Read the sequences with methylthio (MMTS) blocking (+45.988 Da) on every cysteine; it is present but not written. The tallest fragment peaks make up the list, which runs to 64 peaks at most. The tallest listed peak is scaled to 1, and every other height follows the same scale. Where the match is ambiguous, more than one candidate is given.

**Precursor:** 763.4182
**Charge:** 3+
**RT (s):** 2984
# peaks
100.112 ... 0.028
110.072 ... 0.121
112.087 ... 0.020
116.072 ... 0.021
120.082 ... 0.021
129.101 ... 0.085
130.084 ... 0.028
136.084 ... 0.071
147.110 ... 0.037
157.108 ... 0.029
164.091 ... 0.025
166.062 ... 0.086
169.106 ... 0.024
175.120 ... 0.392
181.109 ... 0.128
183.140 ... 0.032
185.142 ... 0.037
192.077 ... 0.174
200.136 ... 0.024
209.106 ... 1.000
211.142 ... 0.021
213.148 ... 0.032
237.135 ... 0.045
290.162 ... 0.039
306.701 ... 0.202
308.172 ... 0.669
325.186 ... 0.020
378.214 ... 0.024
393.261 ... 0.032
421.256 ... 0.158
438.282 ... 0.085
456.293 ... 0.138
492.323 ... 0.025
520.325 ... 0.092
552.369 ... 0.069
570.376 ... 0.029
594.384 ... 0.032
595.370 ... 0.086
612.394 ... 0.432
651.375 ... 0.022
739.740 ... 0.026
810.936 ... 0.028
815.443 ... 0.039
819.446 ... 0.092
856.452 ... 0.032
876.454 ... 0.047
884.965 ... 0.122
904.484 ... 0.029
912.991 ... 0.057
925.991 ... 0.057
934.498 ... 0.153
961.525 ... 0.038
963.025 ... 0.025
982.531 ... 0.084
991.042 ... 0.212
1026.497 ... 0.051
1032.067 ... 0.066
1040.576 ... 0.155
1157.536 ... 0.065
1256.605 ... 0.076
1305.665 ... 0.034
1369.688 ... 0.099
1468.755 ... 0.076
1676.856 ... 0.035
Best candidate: AHVIVMGATNRPNSIDPALRR (good)
Modifications: none
Monoisotopic mass: 2287.2332 Da
Bonds covered: 8 of 20
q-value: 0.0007
Neutral mass: 2287.233 Da
Order not fixed by the main ion series: G7-D16, P17-R20
Assigned peaks:
110.072	imm. H
112.087	imm. R-NH3
157.108	y1-H2O
175.120	y1
181.109	a2
209.106	b2
237.135	HV internal
290.162	b3-H2O
306.701	y5++
308.172	b3
393.261	a4
421.256	b4
438.282	PALR internal
520.325	b5
595.370	y5-NH3
612.394	y5
739.740	y20+++
810.936	y15-NH3++
819.446	y15++
876.454	y16-NH3++
884.965	y16++
925.991	y17-NH3++
934.498	y17++
982.531	y18-NH3++
991.042	y18++
1032.067	y19-NH3++
1040.576	y19++
1676.856	b16

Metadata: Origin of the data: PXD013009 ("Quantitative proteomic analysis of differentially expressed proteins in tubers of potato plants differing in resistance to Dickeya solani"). Sampled organism(s): Solanum tuberosum. Sample details: material: tuber tissue. The protease here was trypsin. The mass spectrometer used for acquisition was Q Exactive.